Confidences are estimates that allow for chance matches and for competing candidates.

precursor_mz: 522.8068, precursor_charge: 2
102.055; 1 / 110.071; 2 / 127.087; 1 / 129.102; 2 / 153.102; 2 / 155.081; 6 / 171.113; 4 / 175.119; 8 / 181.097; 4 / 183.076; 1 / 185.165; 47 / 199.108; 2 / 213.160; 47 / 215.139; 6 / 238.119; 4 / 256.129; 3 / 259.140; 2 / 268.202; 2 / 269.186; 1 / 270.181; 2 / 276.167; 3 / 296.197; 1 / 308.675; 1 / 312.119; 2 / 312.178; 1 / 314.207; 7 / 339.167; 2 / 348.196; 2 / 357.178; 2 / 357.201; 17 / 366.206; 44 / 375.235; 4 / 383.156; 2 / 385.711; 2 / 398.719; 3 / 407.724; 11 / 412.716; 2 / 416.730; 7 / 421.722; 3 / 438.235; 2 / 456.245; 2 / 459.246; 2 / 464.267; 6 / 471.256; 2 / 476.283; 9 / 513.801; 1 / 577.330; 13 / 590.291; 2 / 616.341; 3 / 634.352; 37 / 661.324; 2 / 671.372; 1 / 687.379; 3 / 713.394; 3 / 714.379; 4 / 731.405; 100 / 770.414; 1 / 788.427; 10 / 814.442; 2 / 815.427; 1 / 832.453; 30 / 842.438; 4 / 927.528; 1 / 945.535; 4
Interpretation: VLTPGTTVTR (confident, 99%)
Modified residues: none | Calculated monoisotopic mass: 1043.5975 Da | Explained intensity: 88% | Protein: Titin (TTN, Q8WZ42) | Measured neutral mass: 1043.599 Da
Peak annotations:
int PG-CO: 127.087
int PG: 155.081
int TP-CO: 171.113
y1+: 175.119
int TP-H2O: 181.097
a2+: 185.165
int TP: 199.108
b2+: 213.160
int LT: 215.139
int TPG-H2O: 238.119
int TPG: 256.129
y2-NH3+: 259.140
y2+: 276.167
b3-H2O+: 296.197
y6-H2O++: 308.675
b3+: 314.207
int TPGT: 357.178
y7-H2O++: 357.201
y7++: 366.206
y3+: 375.235
y8-H2O++: 407.724
y8++: 416.730
int PGTTV: 456.245
y9-H2O++: 464.267
y4+: 476.283
p-H2O++: 513.801
y5+: 577.330
y6-H2O+: 616.341
y6+: 634.352
y7-H2O+: 713.394
y7-NH3+: 714.379
y7+: 731.405
y8-H2O+: 814.442
y8-NH3+: 815.427
y8+: 832.453
y9-H2O+: 927.528
y9+: 945.535

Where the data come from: Sampled organism(s): Homo sapiens. Experimental condition: clinical group: histologically normal; time: adult; material: heart; extract: basic reversed-phase peptide fractionation; method: basic reversed-phase fractionation, LTQ Orbitrap Velos; fraction: 10. Fragmentation | HCD.